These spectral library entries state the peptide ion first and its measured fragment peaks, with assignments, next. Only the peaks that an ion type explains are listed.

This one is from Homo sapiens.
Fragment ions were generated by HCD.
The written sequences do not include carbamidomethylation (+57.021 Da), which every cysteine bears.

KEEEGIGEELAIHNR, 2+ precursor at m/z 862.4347
175.120/9.30(y1) 187.072/3.64(internal EG) 231.097/3.42(internal EE-CO)
240.135/17.70(b2-H2O) 241.083/7.10(internal EE-H2O) 241.118/4.51(b2-NH3)
252.109/2.78(internal HN) 258.145/9.84(b2) 259.093/5.33(internal EE)
272.136/3.86(y2-NH3) 289.162/12.38(y2) 316.113/5.48(internal EEG)
369.177/8.29(b3-H2O) 387.187/10.25(b3) 388.134/3.30(internal EEE)
409.194/10.38(y3-NH3) 426.222/33.79(y3) 429.198/3.36(internal EEGI)
445.154/2.65(internal EEEG) 498.219/4.39(b4-H2O) 516.232/6.54(b4)
539.307/15.56(y4) 555.243/3.14(b5-H2O) 573.251/6.40(b5)
610.342/18.88(y5) 641.316/3.05(b12-NH3^2) 658.340/14.40(a6)
668.330/4.73(b6-H2O) 686.336/10.42(b6) 723.426/20.07(y6)
852.467/23.18(y7) 853.926/8.98(p-NH3^2) 872.396/3.06(b8)
963.500/2.65(y8-H2O) 981.512/13.46(y8) 1001.448/6.12(b9)
1020.515/2.55(y9-H2O) 1021.511/9.84(y9-NH3) 1038.536/100.00(y9)
1114.539/2.74(b10) 1151.621/18.88(y10) 1185.565/5.22(b11)
1191.617/4.79(y11-NH3) 1208.642/47.80(y11) 1298.650/4.85(b12)
1319.677/5.29(y12-H2O) 1337.684/23.14(y12) 1448.726/5.51(y13-H2O)
1449.709/5.69(y13-NH3) 1466.728/24.41(y13) 1577.747/3.41(y14-H2O)
1578.751/4.06(y14-NH3) 1595.770/19.21(y14)
Certainty: confident